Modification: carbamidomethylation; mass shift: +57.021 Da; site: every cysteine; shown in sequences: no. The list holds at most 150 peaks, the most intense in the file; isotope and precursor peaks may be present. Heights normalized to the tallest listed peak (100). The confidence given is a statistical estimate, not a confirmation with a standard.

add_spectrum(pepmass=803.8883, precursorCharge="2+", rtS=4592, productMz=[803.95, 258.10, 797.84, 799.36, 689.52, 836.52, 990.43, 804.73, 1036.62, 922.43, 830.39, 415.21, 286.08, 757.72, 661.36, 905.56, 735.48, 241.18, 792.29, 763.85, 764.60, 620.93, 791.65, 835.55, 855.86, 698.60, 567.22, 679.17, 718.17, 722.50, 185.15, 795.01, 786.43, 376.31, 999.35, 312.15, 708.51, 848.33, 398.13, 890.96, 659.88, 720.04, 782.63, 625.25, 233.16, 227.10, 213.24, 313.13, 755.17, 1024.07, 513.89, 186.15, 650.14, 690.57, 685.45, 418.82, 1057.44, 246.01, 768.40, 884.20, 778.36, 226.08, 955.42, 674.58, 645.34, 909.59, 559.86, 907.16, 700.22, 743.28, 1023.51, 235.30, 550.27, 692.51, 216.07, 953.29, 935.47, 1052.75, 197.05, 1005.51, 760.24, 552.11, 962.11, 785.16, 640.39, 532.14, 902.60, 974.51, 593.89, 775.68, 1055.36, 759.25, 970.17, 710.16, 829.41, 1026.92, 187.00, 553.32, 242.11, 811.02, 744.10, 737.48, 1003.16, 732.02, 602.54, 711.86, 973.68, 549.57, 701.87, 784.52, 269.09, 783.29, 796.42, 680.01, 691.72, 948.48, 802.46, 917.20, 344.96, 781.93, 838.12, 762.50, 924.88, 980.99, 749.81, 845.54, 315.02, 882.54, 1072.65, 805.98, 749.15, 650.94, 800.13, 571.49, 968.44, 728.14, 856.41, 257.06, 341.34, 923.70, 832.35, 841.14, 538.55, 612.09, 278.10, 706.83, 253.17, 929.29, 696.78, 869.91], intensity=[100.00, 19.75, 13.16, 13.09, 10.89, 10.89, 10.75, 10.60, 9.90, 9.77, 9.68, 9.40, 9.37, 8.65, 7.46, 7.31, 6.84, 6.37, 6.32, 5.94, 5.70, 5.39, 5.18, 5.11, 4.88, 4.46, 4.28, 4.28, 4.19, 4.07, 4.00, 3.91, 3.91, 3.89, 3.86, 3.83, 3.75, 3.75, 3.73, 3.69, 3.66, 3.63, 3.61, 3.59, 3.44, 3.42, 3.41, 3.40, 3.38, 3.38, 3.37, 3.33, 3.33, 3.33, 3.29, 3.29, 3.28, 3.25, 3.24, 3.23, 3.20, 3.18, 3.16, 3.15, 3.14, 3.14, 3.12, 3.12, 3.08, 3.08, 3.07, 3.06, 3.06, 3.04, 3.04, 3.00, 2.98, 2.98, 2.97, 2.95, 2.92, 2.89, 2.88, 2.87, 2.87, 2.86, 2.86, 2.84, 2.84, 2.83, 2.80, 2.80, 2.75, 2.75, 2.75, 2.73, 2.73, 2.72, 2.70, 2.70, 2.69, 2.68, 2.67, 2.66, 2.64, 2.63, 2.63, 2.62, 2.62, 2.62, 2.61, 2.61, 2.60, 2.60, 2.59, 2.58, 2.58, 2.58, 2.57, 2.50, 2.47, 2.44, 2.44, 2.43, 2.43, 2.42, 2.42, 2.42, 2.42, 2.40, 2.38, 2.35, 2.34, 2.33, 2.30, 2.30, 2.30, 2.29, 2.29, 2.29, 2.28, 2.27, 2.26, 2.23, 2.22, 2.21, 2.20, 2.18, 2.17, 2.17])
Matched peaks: 376.31 -> y3 +PEM, 532.14 -> y4 +R, 778.36 -> y6 +VF, 835.55 -> y7 +G, 922.43 -> y8 +S, 1036.62 -> y9 +N, 286.08 -> b2 +WV, 415.21 -> b3 +E, 685.45 -> b6 +VGN, 829.41 -> b8 +SG, 258.10 -> a2, 795.01 -> p-H2O^2
Candidates, best first:
- WVEVGNSGVFRPEM | 99%
Mods: none; Elemental formula: C72H107N19O21S; Calculated monoisotopic mass: 1605.7610 Da; Error: +0.7 ppm; Explained intensity: 12%; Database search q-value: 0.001; Protein's organism: Mus musculus; Observed mass: 1605.762 Da; Order not fixed by the main ion series: W1-V2, V4-G5, V9-F10, P12-M14

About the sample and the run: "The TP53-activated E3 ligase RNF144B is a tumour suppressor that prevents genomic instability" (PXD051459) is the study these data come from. The sample was sourced from Mus musculus. Conditions of this sample: material: oncogene-expressing (E1A, HRas G12V) mouse embryonic fibroblasts; genotype: control shRNA (Renilla); medium: DMEM with 10% FBS. Protease for the digest: trypsin. The fragmentation method was HCD, and the measurements were made on Orbitrap Eclipse. The fragment scans are low resolution (about ±0.5 m/z).